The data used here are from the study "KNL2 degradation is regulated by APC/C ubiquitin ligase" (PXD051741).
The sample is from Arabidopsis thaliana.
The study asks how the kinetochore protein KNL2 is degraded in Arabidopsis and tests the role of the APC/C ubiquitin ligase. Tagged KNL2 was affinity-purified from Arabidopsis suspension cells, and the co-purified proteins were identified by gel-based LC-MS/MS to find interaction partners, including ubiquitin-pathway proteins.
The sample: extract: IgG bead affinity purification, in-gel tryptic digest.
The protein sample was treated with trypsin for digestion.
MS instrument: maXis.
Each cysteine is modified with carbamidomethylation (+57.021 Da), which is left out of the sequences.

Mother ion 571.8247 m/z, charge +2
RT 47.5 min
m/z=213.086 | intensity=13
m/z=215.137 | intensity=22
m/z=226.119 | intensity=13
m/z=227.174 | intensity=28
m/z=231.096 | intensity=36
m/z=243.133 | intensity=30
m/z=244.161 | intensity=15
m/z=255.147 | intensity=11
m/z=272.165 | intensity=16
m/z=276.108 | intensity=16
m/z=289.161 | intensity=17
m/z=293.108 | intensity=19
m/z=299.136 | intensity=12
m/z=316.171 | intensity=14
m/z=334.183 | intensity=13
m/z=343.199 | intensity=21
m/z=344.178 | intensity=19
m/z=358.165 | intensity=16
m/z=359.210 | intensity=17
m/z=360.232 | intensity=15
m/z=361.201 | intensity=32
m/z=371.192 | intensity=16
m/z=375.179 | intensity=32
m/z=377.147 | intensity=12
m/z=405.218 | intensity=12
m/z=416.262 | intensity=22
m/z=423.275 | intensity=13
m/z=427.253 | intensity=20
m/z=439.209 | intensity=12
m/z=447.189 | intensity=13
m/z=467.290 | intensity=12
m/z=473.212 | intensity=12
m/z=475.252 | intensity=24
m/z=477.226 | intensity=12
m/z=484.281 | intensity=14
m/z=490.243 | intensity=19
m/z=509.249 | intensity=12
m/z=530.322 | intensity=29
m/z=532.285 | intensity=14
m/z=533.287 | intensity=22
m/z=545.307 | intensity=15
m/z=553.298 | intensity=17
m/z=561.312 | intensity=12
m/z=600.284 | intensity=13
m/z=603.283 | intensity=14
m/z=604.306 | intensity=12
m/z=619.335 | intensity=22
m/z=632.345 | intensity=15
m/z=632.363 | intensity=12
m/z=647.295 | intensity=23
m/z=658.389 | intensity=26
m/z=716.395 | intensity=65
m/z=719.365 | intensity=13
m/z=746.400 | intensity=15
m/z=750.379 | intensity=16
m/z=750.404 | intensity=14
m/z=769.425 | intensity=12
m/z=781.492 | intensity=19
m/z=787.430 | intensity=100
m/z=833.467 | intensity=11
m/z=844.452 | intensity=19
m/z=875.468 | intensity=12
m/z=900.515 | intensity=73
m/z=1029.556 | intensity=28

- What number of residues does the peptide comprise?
  10 residues long.

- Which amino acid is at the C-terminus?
  Arginine (R)

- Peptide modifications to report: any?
  Modifications to report: none.

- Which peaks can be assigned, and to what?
    530.32 y4
  716.40 y6 +GE
  787.43 y7 +A
  900.52 y8 +L
  1029.56 y9 +E
  243.13 b2 +IE
  427.25 b4 +LA
  484.28 b5 +G
  769.43 y7-H2O
  215.14 a2
  371.19 internal-ELAG

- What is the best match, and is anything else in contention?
  #1 IELAGELLER (0.99)

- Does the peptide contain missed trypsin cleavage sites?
  No missed cleavages.

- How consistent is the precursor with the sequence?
  m/z calculated: 571.8244. Resulting error: +0.5 ppm.